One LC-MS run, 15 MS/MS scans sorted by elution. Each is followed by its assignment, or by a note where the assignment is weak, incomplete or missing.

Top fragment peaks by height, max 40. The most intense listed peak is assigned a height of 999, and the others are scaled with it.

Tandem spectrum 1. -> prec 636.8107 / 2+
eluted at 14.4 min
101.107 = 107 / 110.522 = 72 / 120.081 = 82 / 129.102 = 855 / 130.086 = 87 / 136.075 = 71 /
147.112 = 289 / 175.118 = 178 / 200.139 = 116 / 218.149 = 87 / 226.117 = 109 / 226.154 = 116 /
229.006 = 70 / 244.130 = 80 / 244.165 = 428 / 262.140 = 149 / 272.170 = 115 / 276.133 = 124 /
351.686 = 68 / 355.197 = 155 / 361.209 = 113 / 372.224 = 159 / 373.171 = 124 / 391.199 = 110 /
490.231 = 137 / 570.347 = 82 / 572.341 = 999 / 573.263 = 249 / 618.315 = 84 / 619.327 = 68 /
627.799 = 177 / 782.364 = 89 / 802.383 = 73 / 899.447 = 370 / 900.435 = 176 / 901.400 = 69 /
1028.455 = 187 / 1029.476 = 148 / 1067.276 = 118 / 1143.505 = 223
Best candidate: KDEPSEVDQPK selected as M+1 (prob. 0.99)
Source protein: NAD(P)-binding domain-containing protein (AXG93_685s1050, A0A176WFE3)
Residues whose order the peaks leave open: S5-D8
Fragment annotation: 147.112 (y1+); 244.165 (y2+); 372.224 (y3+); 802.383 (y7+); 899.447 (y8+); 1143.505 (y10+); 244.130 (b2+); 373.171 (b3+); 1028.455 (b9+); 129.102 (y1-H2O+); 130.086 (y1-NH3+); 226.154 (y2-H2O+); 355.197 (y3-NH3+); 226.117 (b2-H2O+); 101.107 (a1+); 627.799 (parent-NH3++)

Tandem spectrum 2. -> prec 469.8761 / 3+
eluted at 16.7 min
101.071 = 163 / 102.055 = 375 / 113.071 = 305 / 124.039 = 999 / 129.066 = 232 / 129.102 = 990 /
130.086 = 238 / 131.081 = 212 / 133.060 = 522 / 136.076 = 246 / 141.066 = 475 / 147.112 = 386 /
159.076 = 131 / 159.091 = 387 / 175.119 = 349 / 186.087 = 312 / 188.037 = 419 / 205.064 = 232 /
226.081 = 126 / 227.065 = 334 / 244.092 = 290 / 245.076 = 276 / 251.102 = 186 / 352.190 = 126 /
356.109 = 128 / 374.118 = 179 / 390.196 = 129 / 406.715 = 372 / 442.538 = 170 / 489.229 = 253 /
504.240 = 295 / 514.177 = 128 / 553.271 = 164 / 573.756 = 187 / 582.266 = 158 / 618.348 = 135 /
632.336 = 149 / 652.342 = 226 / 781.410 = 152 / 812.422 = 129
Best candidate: DQWNEESKNEK selected as M+1 (prob. 0.70)
Fragment annotation: 147.112 (y1+); 390.196 (y3+); 489.229 (y8++); 582.266 (y9++); 244.092 (b2+); 129.102 (y1-H2O+); 130.086 (y1-NH3+); 573.756 (y9-NH3++); 226.081 (b2-H2O+); 227.065 (b2-NH3+); 101.071 (Q immonium); 102.055 (E immonium); 159.091 (W immonium)

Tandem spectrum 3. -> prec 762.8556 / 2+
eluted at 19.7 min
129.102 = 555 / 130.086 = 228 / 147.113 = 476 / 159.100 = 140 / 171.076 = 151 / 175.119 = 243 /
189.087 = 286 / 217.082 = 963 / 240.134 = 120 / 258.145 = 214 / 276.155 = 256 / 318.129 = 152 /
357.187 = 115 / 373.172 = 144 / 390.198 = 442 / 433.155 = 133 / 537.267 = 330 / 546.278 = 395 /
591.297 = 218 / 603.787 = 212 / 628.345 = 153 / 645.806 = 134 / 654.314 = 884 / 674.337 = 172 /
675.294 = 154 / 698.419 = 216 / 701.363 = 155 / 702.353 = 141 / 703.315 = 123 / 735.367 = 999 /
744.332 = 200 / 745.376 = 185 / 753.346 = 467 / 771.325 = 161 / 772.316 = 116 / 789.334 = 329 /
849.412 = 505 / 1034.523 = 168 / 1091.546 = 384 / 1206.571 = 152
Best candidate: TDTDGGKNPTFNEK selected as M+1 (prob. 0.99)
Residues whose order the peaks leave open: T1-D2, G6-K7, P9-T10
Fragment annotation: 147.113 (y1+); 276.155 (y2+); 390.198 (y3+); 537.267 (y4+); 735.367 (y6+); 849.412 (y7+); 1034.523 (y9+); 1091.546 (y10+); 546.278 (y10++); 1206.571 (y11+); 603.787 (y11++); 654.314 (y12++); 217.082 (b2+); 318.129 (b3+); 433.155 (b4+); 675.294 (b7+); 789.334 (b8+); 129.102 (y1-H2O+); 130.086 (y1-NH3+); 258.145 (y2-H2O+); 373.172 (y3-NH3+); 645.806 (y12-NH3++); 703.315 (y13-NH3++); 771.325 (b8-H2O+); 772.316 (b8-NH3+); 189.087 (a2+); 753.346 (parent-H2O++); 357.187 (GGKN internal)

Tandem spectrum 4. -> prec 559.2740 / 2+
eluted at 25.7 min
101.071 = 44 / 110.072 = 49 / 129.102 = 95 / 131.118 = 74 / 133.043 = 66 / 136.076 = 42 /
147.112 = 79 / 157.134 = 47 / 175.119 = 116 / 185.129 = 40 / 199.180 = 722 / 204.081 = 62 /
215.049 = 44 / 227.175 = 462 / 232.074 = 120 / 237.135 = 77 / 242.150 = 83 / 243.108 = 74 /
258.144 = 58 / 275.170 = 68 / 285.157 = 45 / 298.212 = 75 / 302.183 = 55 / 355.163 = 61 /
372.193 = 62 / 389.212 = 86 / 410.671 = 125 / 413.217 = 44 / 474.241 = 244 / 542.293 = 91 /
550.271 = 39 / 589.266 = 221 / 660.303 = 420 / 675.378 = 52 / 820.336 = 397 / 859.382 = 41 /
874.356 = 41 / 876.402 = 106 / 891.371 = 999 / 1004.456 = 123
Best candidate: ILAC[Carbamidomethyl]ADANNR (prob. 0.99)
Residues whose order the peaks leave open: A7-N9
Fragment annotation: 175.119 (y1+); 474.241 (y4+); 589.266 (y5+); 660.303 (y6+); 820.336 (y7+); 410.671 (y7++); 891.371 (y8+); 1004.456 (y9+); 227.175 (b2+); 298.212 (b3+); 199.180 (a2+); 550.271 (parent-H2O++); 157.134 (LA-CO internal); 185.129 (LA internal); 204.081 (AC[Carbamidomethyl]-CO internal); 232.074 (AC[Carbamidomethyl] internal); 133.043 (C(cam) immonium)

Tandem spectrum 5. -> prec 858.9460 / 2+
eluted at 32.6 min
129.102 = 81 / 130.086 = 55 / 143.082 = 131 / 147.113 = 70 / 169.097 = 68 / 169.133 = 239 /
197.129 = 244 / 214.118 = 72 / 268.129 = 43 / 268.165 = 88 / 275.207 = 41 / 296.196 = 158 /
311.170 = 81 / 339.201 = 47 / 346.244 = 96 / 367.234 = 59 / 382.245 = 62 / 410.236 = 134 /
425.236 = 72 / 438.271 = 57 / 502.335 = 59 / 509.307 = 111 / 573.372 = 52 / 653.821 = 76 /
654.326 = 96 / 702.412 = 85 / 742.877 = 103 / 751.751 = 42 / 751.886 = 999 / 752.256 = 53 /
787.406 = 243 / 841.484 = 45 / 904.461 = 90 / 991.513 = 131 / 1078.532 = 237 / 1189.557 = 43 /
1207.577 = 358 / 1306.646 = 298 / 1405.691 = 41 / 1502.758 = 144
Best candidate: AAAPVVESSSDEAGVAKK selected as M+1 (prob. 0.99)
Source protein: Clu domain-containing protein (Mp_6g08800, A0AAF6BQ08)
Residues whose order the peaks leave open: S10-D11, G14-V15
Fragment annotation: 147.113 (y1+); 275.207 (y2+); 346.244 (y3+); 502.335 (y5+); 573.372 (y6+); 702.412 (y7+); 904.461 (y9+); 991.513 (y10+); 1078.532 (y11+); 1207.577 (y12+); 1306.646 (y13+); 653.821 (y13++); 1502.758 (y15+); 751.886 (y15++); 787.406 (y16++); 143.082 (b2+); 214.118 (b3+); 311.170 (b4+); 410.236 (b5+); 509.307 (b6+); 129.102 (y1-H2O+); 130.086 (y1-NH3+); 1189.557 (y12-H2O+); 742.877 (y15-H2O++); 382.245 (a5+); 169.097 (AP internal); 169.133 (PV-CO internal); 197.129 (PV internal); 268.165 (APV internal); 296.196 (PVV internal); 339.201 (AAPV internal); 367.234 (APVV internal); 425.236 (PVVE internal); 654.326 (y13++ M+1)

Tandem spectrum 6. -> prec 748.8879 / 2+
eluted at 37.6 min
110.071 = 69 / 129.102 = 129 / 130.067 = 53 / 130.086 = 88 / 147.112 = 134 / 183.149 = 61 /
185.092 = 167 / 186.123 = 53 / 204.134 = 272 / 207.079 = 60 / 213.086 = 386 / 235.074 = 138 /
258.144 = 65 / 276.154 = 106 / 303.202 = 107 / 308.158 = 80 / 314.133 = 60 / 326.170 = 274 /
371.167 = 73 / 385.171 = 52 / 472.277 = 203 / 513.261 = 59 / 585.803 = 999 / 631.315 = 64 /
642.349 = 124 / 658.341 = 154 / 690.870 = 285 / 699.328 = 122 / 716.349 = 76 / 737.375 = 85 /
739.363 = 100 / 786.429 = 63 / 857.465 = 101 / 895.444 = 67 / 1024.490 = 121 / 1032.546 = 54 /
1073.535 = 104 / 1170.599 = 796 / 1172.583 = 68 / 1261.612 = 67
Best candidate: DPLPSEAKGEPVEK selected as M+1 (prob. 0.99)
Residues whose order the peaks leave open: S5-E6, P11-V12
Fragment annotation: 147.112 (y1+); 276.154 (y2+); 472.277 (y4+); 658.341 (y6+); 786.429 (y7+); 857.465 (y8+); 1073.535 (y10+); 1170.599 (y11+); 585.803 (y11++); 642.349 (y12++); 690.870 (y13++); 213.086 (b2+); 326.170 (b3+); 895.444 (b9+); 1024.490 (b10+); 129.102 (y1-H2O+); 130.086 (y1-NH3+); 258.144 (y2-H2O+); 308.158 (b3-H2O+); 185.092 (a2+); 186.123 (KG internal); 314.133 (PSE internal); 385.171 (PSEA internal); 513.261 (PSEAK internal)

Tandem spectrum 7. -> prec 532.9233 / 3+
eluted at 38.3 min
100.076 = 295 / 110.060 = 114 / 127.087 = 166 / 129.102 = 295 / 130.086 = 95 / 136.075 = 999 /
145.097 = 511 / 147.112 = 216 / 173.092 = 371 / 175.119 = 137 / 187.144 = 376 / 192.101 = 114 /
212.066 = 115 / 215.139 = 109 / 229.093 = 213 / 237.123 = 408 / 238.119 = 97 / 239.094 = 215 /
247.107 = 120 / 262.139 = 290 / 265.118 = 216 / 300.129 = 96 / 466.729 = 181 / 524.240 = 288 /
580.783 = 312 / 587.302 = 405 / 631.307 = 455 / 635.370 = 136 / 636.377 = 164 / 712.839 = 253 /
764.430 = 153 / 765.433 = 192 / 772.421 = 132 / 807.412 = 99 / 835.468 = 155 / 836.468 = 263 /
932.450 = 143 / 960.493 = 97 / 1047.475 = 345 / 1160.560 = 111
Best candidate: ATYTIDC[Carbamidomethyl]GKPVEDK (prob. 0.99)
Source protein: Large ribosomal subunit protein eL22 (AXG93_1520s1030, A0A176VGD8)
Residues whose order the peaks leave open: A1-T2, G8-K9, P10-E12
Fragment annotation: 147.112 (y1+); 262.139 (y2+); 587.302 (y5+); 772.421 (y7+); 932.450 (y8+); 466.729 (y8++); 1047.475 (y9+); 524.240 (y9++); 1160.560 (y10+); 580.783 (y10++); 631.307 (y11++); 712.839 (y12++); 173.092 (b2+); 129.102 (y1-H2O+); 130.086 (y1-NH3+); 145.097 (a2+); 187.144 (TI-CO internal); 215.139 (TI internal); 237.123 (TY-CO internal); 247.107 (TY-H2O internal); 265.118 (TY internal); 136.075 (Y immonium)

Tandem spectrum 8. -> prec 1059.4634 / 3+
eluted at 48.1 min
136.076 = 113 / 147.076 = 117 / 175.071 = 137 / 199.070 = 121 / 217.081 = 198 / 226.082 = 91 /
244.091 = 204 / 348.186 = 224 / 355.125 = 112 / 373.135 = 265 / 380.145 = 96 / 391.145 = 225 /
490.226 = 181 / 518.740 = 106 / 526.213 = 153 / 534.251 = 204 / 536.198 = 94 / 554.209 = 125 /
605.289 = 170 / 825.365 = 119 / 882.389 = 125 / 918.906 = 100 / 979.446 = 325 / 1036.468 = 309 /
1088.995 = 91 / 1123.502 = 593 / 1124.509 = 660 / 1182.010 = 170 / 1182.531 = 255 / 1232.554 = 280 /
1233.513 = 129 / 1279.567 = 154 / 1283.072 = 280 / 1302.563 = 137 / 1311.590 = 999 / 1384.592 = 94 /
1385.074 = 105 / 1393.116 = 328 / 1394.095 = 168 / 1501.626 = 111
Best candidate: SSSEYGTTDANARPSEAGDGVSGPGGYAGEGGSK selected as M+1 (prob. 0.99)
Residues whose order the peaks leave open: S3-E4, N11-V21, G26-Y27, G29-E30, G31-K34
Fragment annotation: 348.186 (y4+); 534.251 (y6+); 605.289 (y7+); 825.365 (y9+); 882.389 (y10+); 979.446 (y11+); 490.226 (y11++); 1036.468 (y12+); 518.740 (y12++); 1123.502 (y13+); 1088.995 (y24++); 1124.509 (y25++); 1182.010 (y26++); 1232.554 (y27++); 1283.072 (y28++); 1311.590 (y29++); 1393.116 (y30++); 175.071 (b2+); 391.145 (b4+); 554.209 (b5+); 1302.563 (y29-H2O++); 1384.592 (y30-NH3++); 244.091 (b3-H2O+); 373.135 (b4-H2O+); 536.198 (b5-H2O+); 147.076 (a2+); 526.213 (a5+); 199.070 (SE-H2O internal); 217.081 (SE internal); 380.145 (SEY internal); 136.076 (Y immonium)

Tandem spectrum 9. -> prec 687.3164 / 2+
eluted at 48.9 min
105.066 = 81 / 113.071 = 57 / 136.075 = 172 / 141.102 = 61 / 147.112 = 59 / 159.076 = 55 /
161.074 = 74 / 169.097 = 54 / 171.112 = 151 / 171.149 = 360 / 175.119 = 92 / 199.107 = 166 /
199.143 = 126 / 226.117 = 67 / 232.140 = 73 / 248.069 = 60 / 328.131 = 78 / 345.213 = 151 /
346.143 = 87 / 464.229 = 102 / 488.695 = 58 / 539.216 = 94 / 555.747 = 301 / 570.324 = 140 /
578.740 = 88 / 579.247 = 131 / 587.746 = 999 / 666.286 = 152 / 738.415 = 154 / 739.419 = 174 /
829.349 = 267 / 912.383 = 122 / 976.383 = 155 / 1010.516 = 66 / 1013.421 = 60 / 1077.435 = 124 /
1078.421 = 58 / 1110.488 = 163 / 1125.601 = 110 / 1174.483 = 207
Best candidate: VVPTM[Oxidation]YSDMTGR selected as M+1 (prob. 0.99)
Source protein: Endoplasmic reticulum vesicle transporter C-terminal domain-containing protein (AXG93_2018s1530, A0A176WFT5)
Residues whose order the peaks leave open: M9-T10
Fragment annotation: 175.119 (y1+); 232.140 (y2+); 464.229 (y4+); 579.247 (y5+); 666.286 (y6+); 829.349 (y7+); 976.383 (y8+); 488.695 (y8++); 1077.435 (y9+); 539.216 (y9++); 1174.483 (y10+); 587.746 (y10++); 199.143 (b2+); 912.383 (y8-CH4SO+); 1110.488 (y10-CH4SO+); 555.747 (y10-CH4SO++); 578.740 (y10-H2O++); 171.149 (a2+); 159.076 (TG internal); 171.112 (PT-CO internal); 199.107 (PT internal); 328.131 (PTM[Oxidation]-H2O internal); 346.143 (PTM[Oxidation] internal); 136.075 (Y immonium)

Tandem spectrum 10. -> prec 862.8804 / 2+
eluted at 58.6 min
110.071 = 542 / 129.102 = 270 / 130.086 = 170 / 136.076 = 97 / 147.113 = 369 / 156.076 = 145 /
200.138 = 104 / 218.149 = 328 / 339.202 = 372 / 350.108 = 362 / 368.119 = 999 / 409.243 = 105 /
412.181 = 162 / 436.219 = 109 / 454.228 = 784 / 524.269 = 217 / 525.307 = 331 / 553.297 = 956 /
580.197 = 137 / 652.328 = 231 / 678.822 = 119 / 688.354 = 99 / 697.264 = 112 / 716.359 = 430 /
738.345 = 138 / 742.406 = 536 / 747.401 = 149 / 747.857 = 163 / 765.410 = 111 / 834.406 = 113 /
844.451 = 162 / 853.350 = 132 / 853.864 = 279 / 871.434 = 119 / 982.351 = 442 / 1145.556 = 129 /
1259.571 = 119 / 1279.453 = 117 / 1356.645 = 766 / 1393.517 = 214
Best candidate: DDHPDSWEPAENIAK selected as M+1 (prob. 0.99)
Source protein: Chromo domain-containing protein (AXG93_1474s1010, A0A176WCS3)
Residues whose order the peaks leave open: D1-H3, P4-D5, S6-E8, P9-N12
Fragment annotation: 147.113 (y1+); 218.149 (y2+); 742.406 (y7+); 1356.645 (y12+); 678.822 (y12++); 368.119 (b3+); 580.197 (b5+); 982.351 (b8+); 1393.517 (b12+); 697.264 (b12++); 129.102 (y1-H2O+); 130.086 (y1-NH3+); 200.138 (y2-H2O+); 738.345 (y13-H2O++); 350.108 (b3-H2O+); 853.864 (parent-NH3++); 412.181 (PAEN internal); 110.071 (H immonium)

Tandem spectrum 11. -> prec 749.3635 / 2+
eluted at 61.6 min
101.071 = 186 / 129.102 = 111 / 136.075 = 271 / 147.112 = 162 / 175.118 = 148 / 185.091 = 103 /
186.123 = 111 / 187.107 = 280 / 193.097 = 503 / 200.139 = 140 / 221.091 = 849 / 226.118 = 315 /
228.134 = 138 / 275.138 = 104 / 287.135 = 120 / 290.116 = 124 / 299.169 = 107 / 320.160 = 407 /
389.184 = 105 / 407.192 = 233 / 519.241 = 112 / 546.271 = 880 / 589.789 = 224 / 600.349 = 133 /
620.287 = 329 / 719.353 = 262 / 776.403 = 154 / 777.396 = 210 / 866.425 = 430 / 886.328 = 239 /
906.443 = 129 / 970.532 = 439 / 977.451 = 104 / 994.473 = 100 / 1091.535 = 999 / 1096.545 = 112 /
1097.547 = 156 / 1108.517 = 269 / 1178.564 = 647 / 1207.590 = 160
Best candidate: GYVSPQFVTN[Deamidated]QEK (prob. 0.65); or GYVSPQFVTNQ[Deamidated]EK (prob. 0.30)
Source protein: RuBisCO large subunit-binding protein subunit alpha, chloroplastic (AXG93_509s1240, A0A176WBB0)
Fragment annotation (best match): 147.112 (y1+); 519.241 (y4+); 620.287 (y5+); 719.353 (y6+); 866.425 (y7+); 994.473 (y8+); 1091.535 (y9+); 546.271 (y9++); 1178.564 (y10+); 589.789 (y10++); 221.091 (b2+); 320.160 (b3+); 407.192 (b4+); 129.102 (y1-H2O+); 977.451 (y8-NH3+); 389.184 (b4-H2O+); 193.097 (a2+); 185.091 (SP internal); 187.107 (VS internal); 226.118 (PQ internal); 101.071 (Q immonium); 136.075 (Y immonium)

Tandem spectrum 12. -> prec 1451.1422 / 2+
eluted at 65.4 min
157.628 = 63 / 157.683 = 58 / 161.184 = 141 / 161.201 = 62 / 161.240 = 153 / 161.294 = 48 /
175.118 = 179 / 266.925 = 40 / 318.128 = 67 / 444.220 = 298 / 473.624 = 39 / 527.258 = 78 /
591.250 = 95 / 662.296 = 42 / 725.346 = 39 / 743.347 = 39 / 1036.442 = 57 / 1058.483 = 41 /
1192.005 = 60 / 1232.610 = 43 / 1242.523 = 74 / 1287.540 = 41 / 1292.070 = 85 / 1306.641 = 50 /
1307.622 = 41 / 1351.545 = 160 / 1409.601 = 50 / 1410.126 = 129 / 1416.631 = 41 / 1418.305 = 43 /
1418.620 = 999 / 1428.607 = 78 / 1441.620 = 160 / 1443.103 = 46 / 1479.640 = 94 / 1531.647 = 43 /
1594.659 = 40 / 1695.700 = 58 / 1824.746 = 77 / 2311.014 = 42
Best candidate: TTDVTGSVESVETDKGEETNMVM[Oxidation]PGDR selected as M+1 (prob. 0.95)
Residues whose order the peaks leave open: T1-D3, G6-S7, V8-V11, G16-E18, T19-V22, P24-D26
Fragment annotation: 175.118 (y1+); 444.220 (y4+); 591.250 (y5+); 1036.442 (y9+); 1351.545 (y12+); 1479.640 (y13+); 1594.659 (y14+); 1695.700 (y15+); 1824.746 (y16+); 1192.005 (y22++); 1242.523 (y23++); 1292.070 (y24++); 318.128 (b3+); 662.296 (b7+); 1287.540 (y12-CH4SO+); 743.347 (b8-H2O+); 1058.483 (b11-H2O+); 1418.620 (parent-CH4SO++); 1441.620 (parent-H2O++)

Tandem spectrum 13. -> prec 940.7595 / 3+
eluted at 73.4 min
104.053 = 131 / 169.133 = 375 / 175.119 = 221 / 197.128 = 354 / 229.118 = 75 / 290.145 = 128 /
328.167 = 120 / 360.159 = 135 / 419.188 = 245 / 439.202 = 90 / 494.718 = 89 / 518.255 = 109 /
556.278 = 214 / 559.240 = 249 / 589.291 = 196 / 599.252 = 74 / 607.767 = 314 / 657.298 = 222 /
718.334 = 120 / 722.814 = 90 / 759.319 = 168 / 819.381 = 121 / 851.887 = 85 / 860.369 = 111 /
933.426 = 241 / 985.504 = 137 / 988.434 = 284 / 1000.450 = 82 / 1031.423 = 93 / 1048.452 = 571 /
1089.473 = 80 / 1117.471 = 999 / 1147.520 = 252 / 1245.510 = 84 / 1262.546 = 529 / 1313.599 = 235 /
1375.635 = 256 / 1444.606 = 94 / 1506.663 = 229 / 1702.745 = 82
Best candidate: SGVRDEDTQEPVMLDVDNTEAVEDR selected as M+1 (prob. 0.99)
Source protein: RRM domain-containing protein (AXG93_2022s1090, A0A176VXL6)
Residues whose order the peaks leave open: S1-D7
Fragment annotation: 175.119 (y1+); 290.145 (y2+); 419.188 (y3+); 518.255 (y4+); 589.291 (y5+); 718.334 (y6+); 819.381 (y7+); 933.426 (y8+); 1048.452 (y9+); 1147.520 (y10+); 1262.546 (y11+); 1375.635 (y12+); 1506.663 (y13+); 851.887 (y15++); 759.319 (b7+); 860.369 (b8+); 988.434 (b9+); 494.718 (b9++); 1117.471 (b10+); 559.240 (b10++); 607.767 (b11++); 1313.599 (b12+); 657.298 (b12++); 722.814 (b13++); 1031.423 (y9-NH3+); 1245.510 (y11-NH3+); 599.252 (b11-NH3++); 1089.473 (a10+); 169.133 (PV-CO internal); 197.128 (PV internal); 229.118 (LD internal); 328.167 (PVM internal); 360.159 (MLD internal); 556.278 (PVMLD internal); 104.053 (M immonium)

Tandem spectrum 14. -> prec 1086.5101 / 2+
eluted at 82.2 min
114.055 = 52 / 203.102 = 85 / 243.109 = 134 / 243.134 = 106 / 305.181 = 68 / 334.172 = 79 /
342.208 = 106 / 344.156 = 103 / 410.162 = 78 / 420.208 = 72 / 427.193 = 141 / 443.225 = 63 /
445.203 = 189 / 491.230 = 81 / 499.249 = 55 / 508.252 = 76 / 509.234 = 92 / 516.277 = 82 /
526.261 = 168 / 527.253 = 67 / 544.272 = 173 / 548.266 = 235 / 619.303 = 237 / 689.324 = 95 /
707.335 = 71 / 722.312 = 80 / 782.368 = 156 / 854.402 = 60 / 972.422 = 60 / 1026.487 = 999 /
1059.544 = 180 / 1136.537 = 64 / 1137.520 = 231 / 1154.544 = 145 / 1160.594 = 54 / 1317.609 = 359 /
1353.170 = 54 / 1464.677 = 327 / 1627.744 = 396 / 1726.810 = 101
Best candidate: TTGGQVYFYQPFYAGADSAK selected as M+1 (prob. 0.99)
Residues whose order the peaks leave open: G3-Q5, P11-F12, G15-A16, S18-K20
Fragment annotation: 305.181 (y3+); 420.208 (y4+); 548.266 (y6+); 619.303 (y7+); 782.368 (y8+); 1026.487 (y10+); 1154.544 (y11+); 1317.609 (y12+); 1464.677 (y13+); 1627.744 (y14+); 1726.810 (y15+); 203.102 (b2+); 445.203 (b5+); 544.272 (b6+); 707.335 (b7+); 854.402 (b8+); 1136.537 (y11-H2O+); 1137.520 (y11-NH3+); 427.193 (b5-H2O+); 526.261 (b6-H2O+); 689.324 (b7-H2O+); 516.277 (a6+); 243.109 (GGQ internal); 344.156 (TGGQ internal)

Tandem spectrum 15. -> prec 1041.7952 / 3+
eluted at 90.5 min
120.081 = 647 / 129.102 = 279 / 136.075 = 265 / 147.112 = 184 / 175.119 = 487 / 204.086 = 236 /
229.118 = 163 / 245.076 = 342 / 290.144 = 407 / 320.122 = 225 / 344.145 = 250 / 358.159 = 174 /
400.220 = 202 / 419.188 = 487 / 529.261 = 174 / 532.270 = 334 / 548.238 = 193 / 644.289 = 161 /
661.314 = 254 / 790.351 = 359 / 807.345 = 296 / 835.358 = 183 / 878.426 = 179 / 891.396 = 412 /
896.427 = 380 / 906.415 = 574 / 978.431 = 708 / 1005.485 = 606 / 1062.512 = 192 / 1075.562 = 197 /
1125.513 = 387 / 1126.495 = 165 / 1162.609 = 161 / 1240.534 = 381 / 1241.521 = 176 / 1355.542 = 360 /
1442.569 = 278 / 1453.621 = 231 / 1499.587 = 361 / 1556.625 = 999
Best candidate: N[Deamidated]GKVEDYVVGFDELGGSDDFSTEELEDR selected as M+1 (prob. 0.90)
Source protein: Thioredoxin domain-containing protein (AXG93_4874s1090, A0A176WHW9)
Residues whose order the peaks leave open: N1-V4, F11-E13
Fragment annotation: 175.119 (y1+); 290.144 (y2+); 419.188 (y3+); 532.270 (y4+); 661.314 (y5+); 790.351 (y6+); 891.396 (y7+); 978.431 (y8+); 1125.513 (y9+); 1240.534 (y10+); 1355.542 (y11+); 1442.569 (y12+); 1499.587 (y13+); 1556.625 (y14+); 835.358 (y15++); 400.220 (b4+); 529.261 (b5+); 644.289 (b6+); 807.345 (b7+); 906.415 (b8+); 1005.485 (b9+); 1062.512 (b10+); 1453.621 (b13+); 878.426 (a8+); 229.118 (VE internal); 245.076 (ED internal); 320.122 (GFD internal); 344.145 (VED internal); 358.159 (DEL internal); 120.081 (F immonium); 136.075 (Y immonium)

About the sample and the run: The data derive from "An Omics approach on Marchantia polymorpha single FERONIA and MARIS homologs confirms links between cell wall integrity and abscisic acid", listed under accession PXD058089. Species: Marchantia polymorpha. Sample details: run type: fraction series; material: thallus with rhizoids; pooled conditions: Tak-1, Tak-2, Mpfer-1, Mpmri-1; extract: strong cation exchange fractionation; fraction: SCX fraction 5. Protein digestion was performed with trypsin. Tandem mass spectra were obtained on Q Exactive Plus by means of HCD fragmentation.